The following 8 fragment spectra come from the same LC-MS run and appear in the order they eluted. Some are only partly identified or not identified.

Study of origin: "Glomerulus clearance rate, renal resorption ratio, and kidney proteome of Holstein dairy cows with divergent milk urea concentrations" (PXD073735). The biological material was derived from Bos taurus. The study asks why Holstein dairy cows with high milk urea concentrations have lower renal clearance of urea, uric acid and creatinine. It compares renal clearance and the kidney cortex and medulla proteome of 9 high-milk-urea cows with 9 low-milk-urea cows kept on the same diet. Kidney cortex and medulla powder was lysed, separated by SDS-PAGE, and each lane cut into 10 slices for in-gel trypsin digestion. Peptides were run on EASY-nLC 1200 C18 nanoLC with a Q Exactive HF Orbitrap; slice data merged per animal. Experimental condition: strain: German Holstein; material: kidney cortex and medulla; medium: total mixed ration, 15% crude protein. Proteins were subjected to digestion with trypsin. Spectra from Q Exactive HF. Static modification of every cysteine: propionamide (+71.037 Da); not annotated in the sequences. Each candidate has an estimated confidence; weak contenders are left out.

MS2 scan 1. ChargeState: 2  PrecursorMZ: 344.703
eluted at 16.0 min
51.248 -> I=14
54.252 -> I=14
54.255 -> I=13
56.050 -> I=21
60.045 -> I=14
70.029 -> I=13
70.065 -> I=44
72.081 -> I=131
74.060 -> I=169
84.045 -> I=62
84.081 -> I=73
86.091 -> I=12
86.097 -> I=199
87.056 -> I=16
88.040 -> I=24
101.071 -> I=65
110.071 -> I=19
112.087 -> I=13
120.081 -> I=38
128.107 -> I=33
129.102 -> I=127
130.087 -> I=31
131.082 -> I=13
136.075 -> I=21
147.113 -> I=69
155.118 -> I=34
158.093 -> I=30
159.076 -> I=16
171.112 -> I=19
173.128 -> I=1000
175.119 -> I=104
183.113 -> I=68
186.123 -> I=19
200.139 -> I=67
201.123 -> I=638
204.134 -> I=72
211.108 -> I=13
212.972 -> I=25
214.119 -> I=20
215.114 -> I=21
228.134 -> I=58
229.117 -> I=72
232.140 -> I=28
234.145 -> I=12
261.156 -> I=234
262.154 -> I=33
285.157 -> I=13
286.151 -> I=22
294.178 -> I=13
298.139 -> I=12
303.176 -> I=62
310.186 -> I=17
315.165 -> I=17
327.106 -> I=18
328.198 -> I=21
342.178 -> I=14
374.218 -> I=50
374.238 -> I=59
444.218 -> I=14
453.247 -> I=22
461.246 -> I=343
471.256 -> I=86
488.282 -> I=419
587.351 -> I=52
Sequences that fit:
1. TVNLGGK, probability 0.99
PTMs: none
Formula: C29H53N9O10
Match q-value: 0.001
Protein's organism: Bos taurus
Order not fixed by the main ion series: none
Fragment ions:
immonium V	72.08
a1	74.06
immonium K-NH3	84.08
immonium L/I	86.10
immonium N	87.06
y1-H2O	129.10
y1-NH3	130.09
y1	147.11
internal LG	171.11
a2	173.13
b2-H2O	183.11
y2-H2O	186.12
internal NL-CO	200.14
b2	201.12
y2	204.13
internal VN	214.12
internal NL	228.13
y3	261.16
internal NLG	285.16
y6²⁺	294.18
b3-NH3	298.14
b3	315.17
internal NLGG	342.18
y4	374.24
y5-NH3	471.26
y5	488.28
y6	587.35

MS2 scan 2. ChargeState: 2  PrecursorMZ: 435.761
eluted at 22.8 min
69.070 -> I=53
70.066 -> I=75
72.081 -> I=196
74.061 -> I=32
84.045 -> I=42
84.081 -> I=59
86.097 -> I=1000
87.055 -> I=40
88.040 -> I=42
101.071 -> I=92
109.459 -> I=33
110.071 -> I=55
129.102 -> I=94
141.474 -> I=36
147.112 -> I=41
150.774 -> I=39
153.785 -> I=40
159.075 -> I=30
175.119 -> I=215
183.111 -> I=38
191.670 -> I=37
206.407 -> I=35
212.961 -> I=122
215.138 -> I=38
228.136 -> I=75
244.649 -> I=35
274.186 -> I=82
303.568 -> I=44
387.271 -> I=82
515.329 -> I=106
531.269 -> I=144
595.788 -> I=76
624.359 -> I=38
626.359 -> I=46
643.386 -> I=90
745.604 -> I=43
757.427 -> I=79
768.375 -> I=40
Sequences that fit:
1. INQQIVR, probability 0.99
PTMs: none
Formula: C37H67N13O11
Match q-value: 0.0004
Order not fixed by the main ion series: none
Fragment ions:
immonium V	72.08
immonium Q-NH3	84.05
immonium L/I	86.10
immonium N	87.06
immonium Q	101.07
y1	175.12
b2	228.14
y2	274.19
y3	387.27
y4	515.33
y5-NH3	626.36
y5	643.39
y6	757.43

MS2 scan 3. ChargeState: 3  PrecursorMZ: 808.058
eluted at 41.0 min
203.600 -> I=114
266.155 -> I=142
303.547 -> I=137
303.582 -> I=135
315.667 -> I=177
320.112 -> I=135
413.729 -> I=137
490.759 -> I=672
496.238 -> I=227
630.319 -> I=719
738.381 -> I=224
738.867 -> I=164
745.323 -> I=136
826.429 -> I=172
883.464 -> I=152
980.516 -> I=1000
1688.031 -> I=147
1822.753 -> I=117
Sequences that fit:
1. YGGNVGSQPSPPATEPGPVPSSPSR, probability 0.60
2. other, probability 0.40
Fragment ions:
y6²⁺	315.67
y8²⁺	413.73
y10²⁺	490.76
internal PPATE	496.24
y6	630.32
y15²⁺	738.38
b8-H2O	745.32
y8	826.43
y9	883.46
y10	980.52

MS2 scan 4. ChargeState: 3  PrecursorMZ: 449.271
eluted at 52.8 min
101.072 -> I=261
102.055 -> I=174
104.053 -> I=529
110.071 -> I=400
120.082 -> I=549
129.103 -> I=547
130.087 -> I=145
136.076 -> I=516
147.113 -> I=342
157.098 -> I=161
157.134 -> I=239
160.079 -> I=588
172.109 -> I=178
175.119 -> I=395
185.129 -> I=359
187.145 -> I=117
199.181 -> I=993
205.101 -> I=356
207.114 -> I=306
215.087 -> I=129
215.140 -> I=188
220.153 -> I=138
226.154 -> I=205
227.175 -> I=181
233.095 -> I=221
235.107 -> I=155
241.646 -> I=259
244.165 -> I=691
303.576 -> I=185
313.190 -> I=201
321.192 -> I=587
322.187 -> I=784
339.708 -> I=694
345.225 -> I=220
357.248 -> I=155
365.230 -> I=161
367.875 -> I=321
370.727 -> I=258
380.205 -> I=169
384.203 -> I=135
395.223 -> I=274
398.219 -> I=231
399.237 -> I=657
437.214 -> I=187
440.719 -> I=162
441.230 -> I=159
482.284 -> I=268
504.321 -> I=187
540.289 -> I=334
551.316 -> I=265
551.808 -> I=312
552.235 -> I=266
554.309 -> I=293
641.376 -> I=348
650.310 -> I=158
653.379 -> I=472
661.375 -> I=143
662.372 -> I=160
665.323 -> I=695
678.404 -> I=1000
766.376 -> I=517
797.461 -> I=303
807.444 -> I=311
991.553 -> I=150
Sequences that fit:
1. LLQALEPVHVAR, probability 0.99
PTMs: none
Formula: C61H104N18O16
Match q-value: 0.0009
Protein's organism: Bos taurus
Order not fixed by the main ion series: Q3-L5, P7-V8, V10-A11
Fragment ions:
immonium Q	101.07
immonium E	102.06
immonium H	110.07
y1	175.12
a2	199.18
b2	227.18
y4²⁺	241.65
y6²⁺	339.71
y3	345.23
y7-H2O²⁺	395.22
y4	482.28
y10-H2O²⁺	551.32
y10-NH3²⁺	551.81
y6-NH3	661.38
y6	678.40
y7	807.44

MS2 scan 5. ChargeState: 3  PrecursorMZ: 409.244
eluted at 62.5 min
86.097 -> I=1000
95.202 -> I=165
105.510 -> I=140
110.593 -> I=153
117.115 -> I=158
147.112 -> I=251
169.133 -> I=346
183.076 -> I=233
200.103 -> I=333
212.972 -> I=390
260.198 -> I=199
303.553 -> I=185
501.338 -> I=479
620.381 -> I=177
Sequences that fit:
1. AQPVSEILQLK, probability 0.90
PTMs: none
Formula: C55H96N14O17
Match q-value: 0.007
Protein's organism: Bos taurus
Order not fixed by the main ion series: A1-Q2, P3-I7, L8-Q9
Fragment ions:
immonium L/I	86.10
y1	147.11
b2-NH3	183.08
b2	200.10
y2	260.20
y4	501.34

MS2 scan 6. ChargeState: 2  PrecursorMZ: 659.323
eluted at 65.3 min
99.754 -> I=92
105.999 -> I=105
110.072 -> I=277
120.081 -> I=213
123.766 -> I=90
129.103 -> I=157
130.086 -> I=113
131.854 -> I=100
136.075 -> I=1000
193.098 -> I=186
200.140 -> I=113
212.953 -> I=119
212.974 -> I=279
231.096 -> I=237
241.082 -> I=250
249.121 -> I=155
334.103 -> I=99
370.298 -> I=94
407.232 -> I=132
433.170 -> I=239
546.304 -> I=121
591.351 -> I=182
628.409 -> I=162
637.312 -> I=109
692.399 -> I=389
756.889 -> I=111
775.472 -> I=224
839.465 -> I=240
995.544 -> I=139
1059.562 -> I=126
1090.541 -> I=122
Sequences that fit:
1. EEGYFTAIM[+15.9949]LK, probability 0.99
PTMs: oxidation on M9
Formula: C60H92N12O19S
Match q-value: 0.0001
Protein's organism: Bos taurus
Order not fixed by the main ion series: G3-Y4, A7-I8, M9-K11
Fragment ions:
immonium F	120.08
y1-H2O	129.10
y1-NH3	130.09
immonium Y	136.08
a2	231.10
b2-H2O	241.08
internal FT	249.12
y3	407.23
y5	591.35
y6	692.40
y7-CH4SO	775.47
y7	839.47
y9	1059.56

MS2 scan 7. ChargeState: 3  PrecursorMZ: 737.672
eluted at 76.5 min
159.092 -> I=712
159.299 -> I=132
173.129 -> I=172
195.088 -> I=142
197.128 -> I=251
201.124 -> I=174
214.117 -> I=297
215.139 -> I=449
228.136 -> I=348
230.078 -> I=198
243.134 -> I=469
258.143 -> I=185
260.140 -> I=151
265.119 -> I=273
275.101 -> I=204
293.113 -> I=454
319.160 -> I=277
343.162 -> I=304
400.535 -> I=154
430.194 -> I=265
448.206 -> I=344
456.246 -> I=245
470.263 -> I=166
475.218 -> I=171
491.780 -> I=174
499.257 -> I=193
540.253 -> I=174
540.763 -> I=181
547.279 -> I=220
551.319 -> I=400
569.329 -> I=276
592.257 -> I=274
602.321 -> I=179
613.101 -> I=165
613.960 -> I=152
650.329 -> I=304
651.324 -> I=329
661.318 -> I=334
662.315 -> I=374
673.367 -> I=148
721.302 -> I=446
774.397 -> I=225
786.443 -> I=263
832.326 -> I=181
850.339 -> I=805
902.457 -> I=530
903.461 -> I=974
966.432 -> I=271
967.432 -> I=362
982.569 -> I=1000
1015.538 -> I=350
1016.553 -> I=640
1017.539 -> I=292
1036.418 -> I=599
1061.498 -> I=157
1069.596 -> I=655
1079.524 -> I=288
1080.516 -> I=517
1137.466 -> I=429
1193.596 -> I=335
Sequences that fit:
1. ELLNVVQDYTWEENSDEK, probability 0.90
PTMs: none
Formula: C96H143N23O37
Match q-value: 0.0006
Protein's organism: Bos taurus
Order not fixed by the main ion series: E1-L2, L3-N4, V6-Y9, N14-K18
Fragment ions:
immonium W	159.09
a2	215.14
b2	243.13
y2-H2O	258.14
internal VQD	343.16
b4	470.26
b5-H2O	551.32
b5	569.33
y5	592.26
y6	721.30
y7-H2O	832.33
y7	850.34
y8	1036.42
y9	1137.47

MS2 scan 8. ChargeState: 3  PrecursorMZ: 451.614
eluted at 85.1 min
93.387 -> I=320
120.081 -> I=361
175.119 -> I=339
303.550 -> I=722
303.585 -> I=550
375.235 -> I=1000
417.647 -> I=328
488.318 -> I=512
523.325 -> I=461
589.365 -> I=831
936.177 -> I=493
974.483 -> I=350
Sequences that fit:
1. APLLGALQTLLSR, probability 0.90
PTMs: none
Formula: C61H109N17O17
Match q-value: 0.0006
Protein's organism: Bos taurus
Order not fixed by the main ion series: A1-A6, L7-Q8, L11-S12
Fragment ions:
y1	175.12
y3	375.24
y4	488.32
b6	523.33
y5	589.37